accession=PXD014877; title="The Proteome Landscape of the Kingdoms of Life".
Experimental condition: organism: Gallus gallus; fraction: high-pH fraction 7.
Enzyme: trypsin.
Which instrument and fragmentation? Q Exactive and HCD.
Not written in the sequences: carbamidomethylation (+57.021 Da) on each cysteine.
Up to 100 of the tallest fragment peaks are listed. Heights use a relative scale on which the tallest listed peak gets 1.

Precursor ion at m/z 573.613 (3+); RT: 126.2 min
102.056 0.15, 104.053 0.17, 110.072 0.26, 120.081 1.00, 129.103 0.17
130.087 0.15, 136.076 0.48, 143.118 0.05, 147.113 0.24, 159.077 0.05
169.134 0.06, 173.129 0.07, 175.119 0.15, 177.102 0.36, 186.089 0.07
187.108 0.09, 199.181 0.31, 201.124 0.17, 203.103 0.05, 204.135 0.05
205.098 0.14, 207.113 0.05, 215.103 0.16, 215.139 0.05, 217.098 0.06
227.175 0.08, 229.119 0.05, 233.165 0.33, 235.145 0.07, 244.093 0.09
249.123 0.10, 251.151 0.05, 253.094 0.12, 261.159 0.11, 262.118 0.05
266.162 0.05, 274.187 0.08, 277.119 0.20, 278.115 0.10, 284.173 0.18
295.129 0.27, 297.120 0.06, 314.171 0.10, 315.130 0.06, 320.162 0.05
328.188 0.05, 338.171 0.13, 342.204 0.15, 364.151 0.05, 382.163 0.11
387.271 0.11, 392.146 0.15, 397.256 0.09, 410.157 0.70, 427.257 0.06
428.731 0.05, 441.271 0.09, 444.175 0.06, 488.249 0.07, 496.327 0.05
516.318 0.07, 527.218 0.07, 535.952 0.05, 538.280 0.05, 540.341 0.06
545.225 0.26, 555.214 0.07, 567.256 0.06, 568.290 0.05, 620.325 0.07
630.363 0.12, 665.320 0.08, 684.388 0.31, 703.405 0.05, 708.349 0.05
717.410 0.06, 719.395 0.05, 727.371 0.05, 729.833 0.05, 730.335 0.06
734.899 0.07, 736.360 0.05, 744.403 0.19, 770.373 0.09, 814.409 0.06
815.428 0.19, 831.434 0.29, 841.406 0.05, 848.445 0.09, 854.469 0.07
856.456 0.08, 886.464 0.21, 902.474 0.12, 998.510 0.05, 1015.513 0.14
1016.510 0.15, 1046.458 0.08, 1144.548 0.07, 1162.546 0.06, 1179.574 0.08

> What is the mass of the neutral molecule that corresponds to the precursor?
1717.817 Da = 3 × (m/z − 1.00728).

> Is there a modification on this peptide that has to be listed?
No, nothing to report.

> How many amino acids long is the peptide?
It has 15 residues.

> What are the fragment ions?
- y1, 147.113
- y2, 284.173
- y3, 397.256
- y4, 496.327
- y6, 684.388
- y7, 815.428
- y8, 886.464
- y9, 1015.513
- y10, 1144.548
- y12^2, 665.320
- y13^2, 729.833
- b2, 261.159
- y1-H2O, 129.103
- y1-NH3, 130.087
- y2-H2O, 266.162
- a2, 233.165
- EAN-H2O internal, 297.120
- EAN internal, 315.130
- EANE internal, 444.175
- Imm-E, 102.056
- Imm-M, 104.053
- Imm-H, 110.072
- Imm-F, 120.081
- y13^2 M+1, 730.335
- y9 M+1, 1016.510

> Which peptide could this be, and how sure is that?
{"IFEANEEAMGMVLHK": "almost certain, 99%"}

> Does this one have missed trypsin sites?
Missed sites: 0.